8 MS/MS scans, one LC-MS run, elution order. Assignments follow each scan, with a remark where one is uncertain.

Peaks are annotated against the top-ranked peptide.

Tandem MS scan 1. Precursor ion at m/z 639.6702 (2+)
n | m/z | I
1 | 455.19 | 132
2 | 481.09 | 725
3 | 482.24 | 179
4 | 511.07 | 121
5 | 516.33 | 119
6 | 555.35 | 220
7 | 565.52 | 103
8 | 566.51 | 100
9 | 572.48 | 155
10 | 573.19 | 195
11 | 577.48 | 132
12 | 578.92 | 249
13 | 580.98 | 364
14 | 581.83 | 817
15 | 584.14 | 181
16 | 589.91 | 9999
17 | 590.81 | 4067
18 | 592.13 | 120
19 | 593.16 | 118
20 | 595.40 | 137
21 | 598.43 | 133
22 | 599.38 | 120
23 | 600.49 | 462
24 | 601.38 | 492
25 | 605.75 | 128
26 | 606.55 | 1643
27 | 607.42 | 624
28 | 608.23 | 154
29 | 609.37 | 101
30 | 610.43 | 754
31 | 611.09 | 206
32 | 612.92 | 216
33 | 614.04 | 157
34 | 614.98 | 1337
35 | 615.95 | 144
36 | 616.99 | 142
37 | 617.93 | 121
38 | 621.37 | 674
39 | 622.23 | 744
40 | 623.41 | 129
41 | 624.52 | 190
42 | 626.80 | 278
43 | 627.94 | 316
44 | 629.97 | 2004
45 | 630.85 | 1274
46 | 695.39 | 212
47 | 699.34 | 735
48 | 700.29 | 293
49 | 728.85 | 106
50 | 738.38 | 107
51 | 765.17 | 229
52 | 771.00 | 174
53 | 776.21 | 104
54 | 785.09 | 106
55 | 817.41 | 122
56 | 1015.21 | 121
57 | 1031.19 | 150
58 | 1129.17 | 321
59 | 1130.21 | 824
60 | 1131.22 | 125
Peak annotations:
1129.17 → b9
Proposed peptides:
* EEDES[Phospho]DDDNM	90%
Mods: phosphorylation on S5; Monoisotopic mass: 1277.3279 Da; Bonds covered: 1 of 9

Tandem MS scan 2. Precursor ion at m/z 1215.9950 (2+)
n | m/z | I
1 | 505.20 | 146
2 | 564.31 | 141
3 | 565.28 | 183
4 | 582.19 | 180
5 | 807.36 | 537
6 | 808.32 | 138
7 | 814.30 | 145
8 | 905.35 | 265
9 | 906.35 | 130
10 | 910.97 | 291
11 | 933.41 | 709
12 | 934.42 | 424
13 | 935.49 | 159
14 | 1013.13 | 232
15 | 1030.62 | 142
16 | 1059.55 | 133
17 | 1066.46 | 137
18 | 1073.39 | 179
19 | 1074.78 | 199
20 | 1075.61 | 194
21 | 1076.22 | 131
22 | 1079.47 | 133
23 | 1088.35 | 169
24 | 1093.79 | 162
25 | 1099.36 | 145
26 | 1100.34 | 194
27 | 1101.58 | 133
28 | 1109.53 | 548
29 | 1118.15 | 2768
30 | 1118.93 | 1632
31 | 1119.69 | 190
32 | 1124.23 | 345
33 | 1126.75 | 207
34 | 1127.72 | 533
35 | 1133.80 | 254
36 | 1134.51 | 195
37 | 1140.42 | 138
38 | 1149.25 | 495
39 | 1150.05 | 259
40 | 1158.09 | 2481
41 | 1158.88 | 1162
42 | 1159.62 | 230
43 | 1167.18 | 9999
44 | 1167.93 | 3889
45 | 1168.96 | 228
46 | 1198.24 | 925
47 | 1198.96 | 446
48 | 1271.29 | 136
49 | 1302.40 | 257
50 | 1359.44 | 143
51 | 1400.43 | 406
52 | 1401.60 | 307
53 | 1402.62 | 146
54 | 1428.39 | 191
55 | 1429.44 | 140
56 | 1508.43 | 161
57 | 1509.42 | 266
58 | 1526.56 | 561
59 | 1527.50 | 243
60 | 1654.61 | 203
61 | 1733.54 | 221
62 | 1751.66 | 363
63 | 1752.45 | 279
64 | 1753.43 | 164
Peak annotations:
933.41 → y8
1526.56 → y14
1751.66 → y16 +PQ
1124.23 → y21^2
1159.62 → y22^2 +A
905.35 → b9
1509.42 → y14-NH3
1733.54 → y16-H2O
910.97 → y17-H3PO4^2
582.19 → b7-H3PO4
807.36 → b9-H3PO4
1400.43 → b15-H3PO4
1167.18 → prec-H3PO4^2
808.32 → b9-H3PO4 iso1
906.35 → b9 iso1
934.42 → y8 iso1
1401.60 → b15-H3PO4 iso1
1527.50 → y14 iso1
Proposed peptides:
* LAAGAES[Phospho]PQPASGNS[Phospho]PSEDDRSK	85%
* LAAGAES[Phospho]PQPASGNSPS[Phospho]EDDRSK	10%
The peaks do not settle the modification site.
Mods: phosphorylation on S7 and phosphorylation on S15; Monoisotopic mass: 2429.9738 Da; Bonds covered: 5 of 22

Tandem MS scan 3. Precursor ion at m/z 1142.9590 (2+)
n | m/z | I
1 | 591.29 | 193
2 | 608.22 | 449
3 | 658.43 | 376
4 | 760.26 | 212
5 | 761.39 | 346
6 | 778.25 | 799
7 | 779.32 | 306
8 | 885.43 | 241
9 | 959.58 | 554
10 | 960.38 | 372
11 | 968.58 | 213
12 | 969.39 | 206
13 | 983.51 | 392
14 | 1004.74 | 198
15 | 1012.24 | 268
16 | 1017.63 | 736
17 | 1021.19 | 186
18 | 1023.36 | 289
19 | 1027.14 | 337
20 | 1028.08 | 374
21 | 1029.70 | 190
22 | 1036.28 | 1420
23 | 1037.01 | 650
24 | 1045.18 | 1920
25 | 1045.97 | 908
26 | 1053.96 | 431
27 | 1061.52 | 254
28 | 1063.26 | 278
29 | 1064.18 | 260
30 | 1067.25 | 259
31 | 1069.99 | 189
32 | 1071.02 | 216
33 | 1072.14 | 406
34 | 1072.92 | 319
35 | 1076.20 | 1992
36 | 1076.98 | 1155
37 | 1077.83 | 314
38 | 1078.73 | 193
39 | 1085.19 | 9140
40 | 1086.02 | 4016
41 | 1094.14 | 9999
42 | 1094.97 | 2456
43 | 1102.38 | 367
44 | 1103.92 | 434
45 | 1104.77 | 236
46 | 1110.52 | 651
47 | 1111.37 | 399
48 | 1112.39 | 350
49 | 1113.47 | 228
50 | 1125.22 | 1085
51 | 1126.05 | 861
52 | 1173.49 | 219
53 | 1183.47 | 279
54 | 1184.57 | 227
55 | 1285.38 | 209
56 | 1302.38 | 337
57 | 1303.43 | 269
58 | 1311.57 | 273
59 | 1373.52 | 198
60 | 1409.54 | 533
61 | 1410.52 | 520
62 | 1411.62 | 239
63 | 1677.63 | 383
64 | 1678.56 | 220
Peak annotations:
658.43 → y8
983.51 → y11 +ASS[Phospho]
1183.47 → y13 +AE
1409.54 → y15 +PE
1677.63 → y17 +TS[Phospho]
608.22 → b6
1102.38 → b10
1173.49 → b11 +A
1302.38 → b12 +E
1373.52 → b13 +A
885.43 → y11-H3PO4
1311.57 → y15-H3PO4
1037.01 → y22-H3PO4^2
591.29 → b6-NH3
778.25 → b8-H3PO4
1285.38 → b12-NH3
1094.14 → prec-H3PO4^2
779.32 → b8-H3PO4 iso1
1184.57 → y13 iso1
1303.43 → b12 iso1
1410.52 → y15 iso1
1678.56 → y17 iso1
Proposed peptides:
* NHPGSDTS[Phospho]PEAEASS[Phospho]GGGGVALK	55%
* NHPGSDTS[Phospho]PEAEAS[Phospho]SGGGGVALK	30%
* NHPGSDT[Phospho]SPEAEASS[Phospho]GGGGVALK	5%
The peaks do not settle the modification site.

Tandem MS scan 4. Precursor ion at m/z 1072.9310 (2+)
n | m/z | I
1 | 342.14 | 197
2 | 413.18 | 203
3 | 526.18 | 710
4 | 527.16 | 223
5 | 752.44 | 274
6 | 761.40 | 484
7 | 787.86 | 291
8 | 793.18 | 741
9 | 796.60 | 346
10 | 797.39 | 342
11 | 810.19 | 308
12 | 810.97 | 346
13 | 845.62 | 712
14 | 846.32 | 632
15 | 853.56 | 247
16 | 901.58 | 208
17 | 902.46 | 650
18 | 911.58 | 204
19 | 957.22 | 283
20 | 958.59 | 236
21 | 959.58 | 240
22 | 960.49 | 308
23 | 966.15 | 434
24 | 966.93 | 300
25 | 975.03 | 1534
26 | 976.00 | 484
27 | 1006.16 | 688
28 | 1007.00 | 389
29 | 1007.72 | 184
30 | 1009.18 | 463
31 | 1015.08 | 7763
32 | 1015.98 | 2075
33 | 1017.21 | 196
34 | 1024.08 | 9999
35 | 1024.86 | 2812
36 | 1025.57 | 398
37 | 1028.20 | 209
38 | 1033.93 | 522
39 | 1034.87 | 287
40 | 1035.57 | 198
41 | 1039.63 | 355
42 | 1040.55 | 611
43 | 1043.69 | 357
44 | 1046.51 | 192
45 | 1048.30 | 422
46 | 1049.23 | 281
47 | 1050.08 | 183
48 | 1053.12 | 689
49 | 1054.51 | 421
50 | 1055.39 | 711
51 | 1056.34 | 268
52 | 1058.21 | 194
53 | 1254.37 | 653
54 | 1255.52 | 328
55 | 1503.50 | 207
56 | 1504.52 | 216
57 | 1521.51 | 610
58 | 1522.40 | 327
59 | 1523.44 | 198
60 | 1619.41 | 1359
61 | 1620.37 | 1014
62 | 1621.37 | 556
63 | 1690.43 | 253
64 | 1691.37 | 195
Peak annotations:
793.18 → y7
1619.41 → y14
810.19 → y14^2
1690.43 → y15 +A
902.46 → y16^2 +L
1015.08 → y18^2 +II
342.14 → b3 +DII
526.18 → b5 +LA
752.44 → b7 +PE
1048.30 → y10-H3PO4
1504.52 → y13-H2O
1521.51 → y14-H3PO4
1254.37 → b12-H3PO4
1024.08 → prec-H3PO4^2
527.16 → b5 iso1
1049.23 → y10-H3PO4 iso1
1255.52 → b12-H3PO4 iso1
1620.37 → y14 iso1
1691.37 → y15 iso1
Proposed peptides:
* DIILAPESC[Carbamidomethyl]EGS[Phospho]PSSAHS[Phospho]K	35%
* DIILAPESC[Carbamidomethyl]EGS[Phospho]PSS[Phospho]AHSK	25%
* DIILAPESC[Carbamidomethyl]EGS[Phospho]PS[Phospho]SAHSK	20%
* DIILAPESC[Carbamidomethyl]EGSPSS[Phospho]AHS[Phospho]K	5%
The peaks do not settle the modification site.

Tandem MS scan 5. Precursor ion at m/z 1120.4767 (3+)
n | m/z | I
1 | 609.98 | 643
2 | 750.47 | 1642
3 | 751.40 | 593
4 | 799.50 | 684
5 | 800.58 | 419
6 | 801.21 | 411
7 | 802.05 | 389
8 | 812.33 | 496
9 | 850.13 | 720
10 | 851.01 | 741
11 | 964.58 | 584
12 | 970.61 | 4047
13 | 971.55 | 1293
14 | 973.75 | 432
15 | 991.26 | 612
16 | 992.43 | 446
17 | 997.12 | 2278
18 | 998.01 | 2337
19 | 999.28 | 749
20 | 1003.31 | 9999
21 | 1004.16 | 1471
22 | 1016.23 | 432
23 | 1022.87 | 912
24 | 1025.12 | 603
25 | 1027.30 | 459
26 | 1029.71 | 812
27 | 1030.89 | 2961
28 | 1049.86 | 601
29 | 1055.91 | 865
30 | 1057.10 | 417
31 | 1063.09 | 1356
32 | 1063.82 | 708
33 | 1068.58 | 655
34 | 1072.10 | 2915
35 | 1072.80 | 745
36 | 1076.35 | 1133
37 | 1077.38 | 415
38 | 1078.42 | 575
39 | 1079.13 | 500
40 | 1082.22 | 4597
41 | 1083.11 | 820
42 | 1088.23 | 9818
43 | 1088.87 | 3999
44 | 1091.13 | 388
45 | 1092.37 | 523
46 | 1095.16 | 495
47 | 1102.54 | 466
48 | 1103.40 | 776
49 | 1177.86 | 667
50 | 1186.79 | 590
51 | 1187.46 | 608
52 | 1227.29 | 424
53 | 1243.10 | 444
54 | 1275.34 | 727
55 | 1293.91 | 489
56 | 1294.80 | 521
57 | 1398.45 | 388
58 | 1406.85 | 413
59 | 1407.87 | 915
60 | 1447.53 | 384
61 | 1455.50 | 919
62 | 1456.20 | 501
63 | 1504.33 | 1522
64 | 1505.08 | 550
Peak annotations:
1068.58 → y8
850.13 → y14^2
1078.42 → y18^2
1243.10 → y21^2 +ITD
1455.50 → y25^2
1063.09 → y27^3 +T[Phospho]P
1082.22 → b20^2
750.47 → y13-H3PO4^2
1029.71 → y18-H3PO4^2
1022.87 → b19-H2O^2 or b19-NH3^2
1088.23 → prec-H3PO4^3
Proposed peptides:
* GDT[Phospho]PPPETITDTNLETPSDTERQDQS[Phospho]VQK	35%
* GDT[Phospho]PPPETITDTNLET[Phospho]PSDTERQDQSVQK	25%
* GDT[Phospho]PPPETITDTNLETPS[Phospho]DTERQDQSVQK	20%
The peaks do not settle the modification site.

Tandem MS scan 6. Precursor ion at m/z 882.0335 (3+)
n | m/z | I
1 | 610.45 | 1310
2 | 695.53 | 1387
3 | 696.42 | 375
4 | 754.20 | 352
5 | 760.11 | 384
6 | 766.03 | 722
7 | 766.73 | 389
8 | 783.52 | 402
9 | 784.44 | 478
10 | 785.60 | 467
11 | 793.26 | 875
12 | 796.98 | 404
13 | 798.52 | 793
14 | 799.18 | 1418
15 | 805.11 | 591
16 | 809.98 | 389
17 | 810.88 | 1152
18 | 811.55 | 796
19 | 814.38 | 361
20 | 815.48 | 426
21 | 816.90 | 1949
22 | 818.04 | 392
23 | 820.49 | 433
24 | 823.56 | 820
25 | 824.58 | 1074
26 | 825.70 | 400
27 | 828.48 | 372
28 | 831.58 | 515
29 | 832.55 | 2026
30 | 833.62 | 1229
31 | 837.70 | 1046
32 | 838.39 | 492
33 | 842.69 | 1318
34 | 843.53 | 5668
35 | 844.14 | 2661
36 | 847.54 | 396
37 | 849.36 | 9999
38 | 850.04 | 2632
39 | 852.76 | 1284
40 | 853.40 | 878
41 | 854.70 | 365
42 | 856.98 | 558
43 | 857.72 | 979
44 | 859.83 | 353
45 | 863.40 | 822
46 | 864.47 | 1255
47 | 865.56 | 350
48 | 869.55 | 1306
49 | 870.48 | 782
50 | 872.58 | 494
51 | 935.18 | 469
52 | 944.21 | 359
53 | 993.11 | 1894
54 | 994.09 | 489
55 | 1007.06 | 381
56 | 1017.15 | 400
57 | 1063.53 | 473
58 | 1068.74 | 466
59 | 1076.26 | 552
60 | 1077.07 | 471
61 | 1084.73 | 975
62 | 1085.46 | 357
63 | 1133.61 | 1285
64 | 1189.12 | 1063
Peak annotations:
853.40 → y7
1063.53 → y9 +PL
695.53 → y12^2 +GIR
993.11 → y17^2
1133.61 → y19^2 +NS[Phospho]
844.14 → b7
1084.73 → y19-H3PO4^2
1085.46 → b19-H3PO4^2
849.36 → prec-H3PO4^3
Proposed peptides:
* SYQNS[Phospho]PSS[Phospho]EDGIRPLPEYSTEK	40%
* SYQNS[Phospho]PS[Phospho]SEDGIRPLPEYSTEK	35%
The peaks do not settle the modification site.

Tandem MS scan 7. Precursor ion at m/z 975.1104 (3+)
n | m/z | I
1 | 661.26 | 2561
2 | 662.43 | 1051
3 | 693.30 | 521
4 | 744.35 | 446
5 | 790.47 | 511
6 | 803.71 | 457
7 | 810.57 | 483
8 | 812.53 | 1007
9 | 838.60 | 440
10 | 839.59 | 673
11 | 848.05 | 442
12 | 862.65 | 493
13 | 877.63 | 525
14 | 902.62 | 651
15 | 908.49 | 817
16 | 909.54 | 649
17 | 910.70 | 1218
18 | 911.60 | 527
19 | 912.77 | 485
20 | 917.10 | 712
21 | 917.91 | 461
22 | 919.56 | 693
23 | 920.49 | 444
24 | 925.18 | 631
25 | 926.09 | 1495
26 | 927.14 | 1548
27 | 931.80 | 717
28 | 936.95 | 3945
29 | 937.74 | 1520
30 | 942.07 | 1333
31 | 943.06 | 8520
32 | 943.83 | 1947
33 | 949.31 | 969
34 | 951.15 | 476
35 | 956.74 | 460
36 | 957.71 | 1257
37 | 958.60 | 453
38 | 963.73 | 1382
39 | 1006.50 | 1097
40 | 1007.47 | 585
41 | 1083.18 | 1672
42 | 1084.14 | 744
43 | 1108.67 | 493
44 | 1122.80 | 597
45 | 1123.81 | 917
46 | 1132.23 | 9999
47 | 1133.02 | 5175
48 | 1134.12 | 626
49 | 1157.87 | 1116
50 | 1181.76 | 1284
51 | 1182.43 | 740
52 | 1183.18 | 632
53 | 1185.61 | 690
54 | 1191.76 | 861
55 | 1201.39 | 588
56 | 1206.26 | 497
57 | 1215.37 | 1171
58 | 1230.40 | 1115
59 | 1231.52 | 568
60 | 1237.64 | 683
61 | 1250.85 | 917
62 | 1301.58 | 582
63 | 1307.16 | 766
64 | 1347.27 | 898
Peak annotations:
1181.76 → y21^2
661.26 → b6
927.14 → b17^2
926.09 → y17-H3PO4^2
1083.18 → y20-H3PO4^2 or y19^2
1132.23 → y20^2 or b21-H3PO4^2
662.43 → b6 iso1
Proposed peptides:
* LADYVVPGC[Carbamidomethyl]QTVLS[Phospho]PTAS[Phospho]EPDTTLTK	35%
* LADYVVPGC[Carbamidomethyl]QT[Phospho]VLS[Phospho]PTASEPDTTLTK	10%
* LADYVVPGC[Carbamidomethyl]QTVLS[Phospho]PTASEPDT[Phospho]TLTK	10%
* LADYVVPGC[Carbamidomethyl]QTVLS[Phospho]PTASEPDTTLT[Phospho]K	10%
The peaks do not settle the modification site.

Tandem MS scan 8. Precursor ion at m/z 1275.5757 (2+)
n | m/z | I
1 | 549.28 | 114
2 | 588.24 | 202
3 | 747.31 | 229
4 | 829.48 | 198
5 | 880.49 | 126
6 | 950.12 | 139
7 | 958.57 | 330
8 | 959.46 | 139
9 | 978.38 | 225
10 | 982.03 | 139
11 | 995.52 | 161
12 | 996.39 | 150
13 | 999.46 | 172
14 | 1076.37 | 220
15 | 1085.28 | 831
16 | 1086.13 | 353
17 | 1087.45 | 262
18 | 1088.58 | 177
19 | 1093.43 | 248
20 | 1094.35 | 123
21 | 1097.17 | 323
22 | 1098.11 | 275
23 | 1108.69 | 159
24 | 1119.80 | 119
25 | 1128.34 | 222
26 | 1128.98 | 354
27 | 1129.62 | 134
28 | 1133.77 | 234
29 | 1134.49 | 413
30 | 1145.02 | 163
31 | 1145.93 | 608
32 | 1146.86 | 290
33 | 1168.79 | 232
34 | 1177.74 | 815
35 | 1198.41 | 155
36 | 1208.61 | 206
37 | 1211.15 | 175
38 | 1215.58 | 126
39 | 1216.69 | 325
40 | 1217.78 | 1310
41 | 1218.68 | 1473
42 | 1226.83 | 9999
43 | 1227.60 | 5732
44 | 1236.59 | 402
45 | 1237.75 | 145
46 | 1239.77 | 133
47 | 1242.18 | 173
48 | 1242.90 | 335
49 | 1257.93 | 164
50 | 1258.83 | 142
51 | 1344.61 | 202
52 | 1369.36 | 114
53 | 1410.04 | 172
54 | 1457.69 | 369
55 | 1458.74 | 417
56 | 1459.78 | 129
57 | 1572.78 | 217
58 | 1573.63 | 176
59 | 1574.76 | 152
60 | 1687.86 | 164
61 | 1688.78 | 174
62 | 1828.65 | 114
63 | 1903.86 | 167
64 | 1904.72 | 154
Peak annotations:
588.24 → y5
958.57 → y8 +EQL
1087.45 → y9 +E
1216.69 → y10 +E
1344.61 → y11 +Q
1457.69 → y12 +L
1572.78 → y13 +D
1177.74 → y20^2
978.38 → b9
1093.43 → b10 +D
1085.28 → y19-H2O^2
549.28 → b6-H3PO4
880.49 → b9-H3PO4
995.52 → b10-H3PO4
1076.37 → b10-NH3
1236.59 → b12-H3PO4
1226.83 → prec-H3PO4^2
959.46 → y8 iso1
1088.58 → y9 iso1
1094.35 → b10 iso1
1237.75 → b12-H3PO4 iso1
1458.74 → y12 iso1
1573.63 → y13 iso1
Proposed peptides:
* VPS[Phospho]PVSSEDDLQEEEQLEQAIK	60%
* VPSPVS[Phospho]SEDDLQEEEQLEQAIK	30%
* VPSPVSS[Phospho]EDDLQEEEQLEQAIK	5%
The peaks do not settle the modification site.

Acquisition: This sample is of Mus musculus origin. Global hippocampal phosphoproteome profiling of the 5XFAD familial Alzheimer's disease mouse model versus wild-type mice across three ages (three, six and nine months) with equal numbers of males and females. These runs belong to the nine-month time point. Enzyme: trypsin. The measurements used LTQ Orbitrap Elite as the mass spectrometer and CID for fragmentation. Low-resolution MS/MS; allow 0.5 m/z on fragment masses.